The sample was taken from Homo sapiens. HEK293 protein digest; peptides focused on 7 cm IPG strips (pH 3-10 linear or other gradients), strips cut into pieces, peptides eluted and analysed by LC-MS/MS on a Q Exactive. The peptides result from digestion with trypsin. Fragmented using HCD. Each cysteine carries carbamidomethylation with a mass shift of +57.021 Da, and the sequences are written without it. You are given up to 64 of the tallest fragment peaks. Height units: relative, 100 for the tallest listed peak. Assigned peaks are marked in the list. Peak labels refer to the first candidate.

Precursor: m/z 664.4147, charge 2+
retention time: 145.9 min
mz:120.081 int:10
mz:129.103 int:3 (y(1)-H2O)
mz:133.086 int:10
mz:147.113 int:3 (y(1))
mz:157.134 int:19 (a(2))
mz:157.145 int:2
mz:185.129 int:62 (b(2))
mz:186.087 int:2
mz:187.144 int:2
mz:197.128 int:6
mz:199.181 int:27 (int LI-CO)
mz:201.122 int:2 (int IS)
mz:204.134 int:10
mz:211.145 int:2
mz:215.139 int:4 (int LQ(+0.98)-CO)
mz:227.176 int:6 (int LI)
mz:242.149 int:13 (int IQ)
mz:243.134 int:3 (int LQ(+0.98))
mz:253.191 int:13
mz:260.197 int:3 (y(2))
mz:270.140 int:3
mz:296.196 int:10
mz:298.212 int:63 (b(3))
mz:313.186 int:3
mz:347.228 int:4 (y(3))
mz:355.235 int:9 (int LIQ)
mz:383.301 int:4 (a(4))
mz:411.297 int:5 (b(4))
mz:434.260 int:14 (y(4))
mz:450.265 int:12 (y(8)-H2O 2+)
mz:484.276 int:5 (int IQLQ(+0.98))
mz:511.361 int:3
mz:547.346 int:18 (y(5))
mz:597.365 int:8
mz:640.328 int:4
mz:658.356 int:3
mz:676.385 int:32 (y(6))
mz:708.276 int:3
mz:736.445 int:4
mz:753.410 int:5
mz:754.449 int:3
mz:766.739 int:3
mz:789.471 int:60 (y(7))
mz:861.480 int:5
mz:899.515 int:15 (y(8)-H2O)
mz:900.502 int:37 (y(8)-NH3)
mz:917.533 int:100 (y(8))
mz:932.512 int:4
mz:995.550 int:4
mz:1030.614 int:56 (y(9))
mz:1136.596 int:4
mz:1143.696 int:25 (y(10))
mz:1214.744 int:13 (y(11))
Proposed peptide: LALIQLQ(+0.98)ISSIK (99%)
Mods: deamidation on Q7
Chemical formula: C61H110N14O18
Share of listed intensity explained: 83%
Cleavages seen: 11 of 11
Organism: Homo sapiens
Stretches of unproven order: none